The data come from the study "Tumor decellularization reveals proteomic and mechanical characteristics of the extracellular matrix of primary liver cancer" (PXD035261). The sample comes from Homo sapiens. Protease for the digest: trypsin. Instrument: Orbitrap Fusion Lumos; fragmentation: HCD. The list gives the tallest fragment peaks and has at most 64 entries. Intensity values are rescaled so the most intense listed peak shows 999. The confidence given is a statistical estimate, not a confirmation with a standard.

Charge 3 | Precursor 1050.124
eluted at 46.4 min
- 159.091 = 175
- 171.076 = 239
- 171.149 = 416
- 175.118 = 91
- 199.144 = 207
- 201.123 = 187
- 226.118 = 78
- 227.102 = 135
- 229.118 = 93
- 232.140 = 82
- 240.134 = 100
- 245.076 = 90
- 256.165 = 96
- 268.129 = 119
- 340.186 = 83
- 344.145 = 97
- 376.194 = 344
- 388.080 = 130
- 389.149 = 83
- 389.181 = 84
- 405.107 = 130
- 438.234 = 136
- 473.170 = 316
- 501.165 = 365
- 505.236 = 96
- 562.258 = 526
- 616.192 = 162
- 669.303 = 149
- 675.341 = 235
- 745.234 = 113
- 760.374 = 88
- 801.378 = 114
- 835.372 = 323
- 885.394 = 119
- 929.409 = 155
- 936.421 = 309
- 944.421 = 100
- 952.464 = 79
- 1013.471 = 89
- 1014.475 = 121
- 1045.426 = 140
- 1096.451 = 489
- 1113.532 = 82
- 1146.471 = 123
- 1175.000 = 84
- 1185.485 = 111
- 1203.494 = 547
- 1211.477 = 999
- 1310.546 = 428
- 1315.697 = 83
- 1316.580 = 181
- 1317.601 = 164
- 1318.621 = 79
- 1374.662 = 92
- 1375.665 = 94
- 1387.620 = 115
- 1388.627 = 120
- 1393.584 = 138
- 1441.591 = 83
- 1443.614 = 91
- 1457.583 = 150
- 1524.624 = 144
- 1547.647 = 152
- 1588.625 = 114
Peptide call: VVGETWEKPYQGWMM[Oxidation]VDC[Carbamidomethyl]TC[Carbamidomethyl]LGEGSGR [tentative, 55%]; VVGETWEKPYQGWM[Oxidation]MVDC[Carbamidomethyl]TC[Carbamidomethyl]LGEGSGR [tentative, 40%]
From protein: Fibronectin (FN1, P02751); Residues: 196-222
Annotation (first sequence):
ion	m/z
y1 +R	175.118
y2 +G	232.140
y4 +GS	376.194
y5 +E	505.236
y6 +G	562.258
y7 +L	675.341
y8 +C[Carbamidomethyl]	835.372
y9 +T	936.421
y10 +C[Carbamidomethyl]	1096.451
y11 +D	1211.477
y12 +V	1310.546
y13 +M[Oxidation]	1457.583
y14 +M	1588.625
b2 +VV	199.144
b3 +G	256.165
b7	801.378
b12	1374.662
y13-CH4SO	1393.584
y14-CH4SO	1524.624
a2	171.149
int PYQ	389.181
W immonium	159.091
b12 isotope	1375.665